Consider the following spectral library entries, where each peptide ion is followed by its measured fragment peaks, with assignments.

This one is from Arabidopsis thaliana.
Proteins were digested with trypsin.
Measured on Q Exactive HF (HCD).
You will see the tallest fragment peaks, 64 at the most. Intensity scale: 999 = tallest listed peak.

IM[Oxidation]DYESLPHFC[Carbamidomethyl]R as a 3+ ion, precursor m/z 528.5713
```
(1045.485, 79) [y8]
(987.426, 105)
(916.449, 225) [y7]
(741.822, 281)
(733.327, 68)
(716.330, 999) [y5]
(713.311, 74)
(683.303, 215)
(676.292, 73)
(662.292, 108) [y10++]
(619.275, 87) [y4]
(544.246, 85)
(489.241, 474)
(482.219, 266) [y3]
(481.840, 90)
(471.217, 72)
(467.841, 82)
(453.212, 76)
(415.179, 429)
(414.213, 74)
(385.242, 114)
(360.200, 426)
(358.667, 243) [y5++]
(337.154, 79)
(331.234, 107)
(312.154, 69) [b3-CH4SO]
(310.141, 81) [y4++]
(302.102, 246)
(300.157, 648)
(290.148, 111)
(289.159, 66)
(287.160, 75)
(279.098, 109)
(271.120, 75)
(269.113, 315)
(261.159, 130)
(261.126, 107) [b2]
(260.196, 210)
(251.103, 328)
(244.167, 70)
(233.164, 243)
(229.118, 420)
(209.666, 308)
(209.640, 78)
(201.123, 249)
(199.073, 72)
(197.129, 110) [b2-CH4SO]
(191.082, 107)
(183.113, 72)
(180.102, 532)
(178.050, 79)
(175.119, 586) [y1]
(173.129, 83)
(157.134, 131)
(147.113, 455)
(146.060, 97)
(136.076, 691) [Y immonium]
(130.087, 121)
(130.065, 197)
(129.103, 510)
(120.081, 299) [F immonium]
(110.072, 445) [H immonium]
(102.056, 118) [E immonium]
(100.076, 67)
```
Conf.: 0.99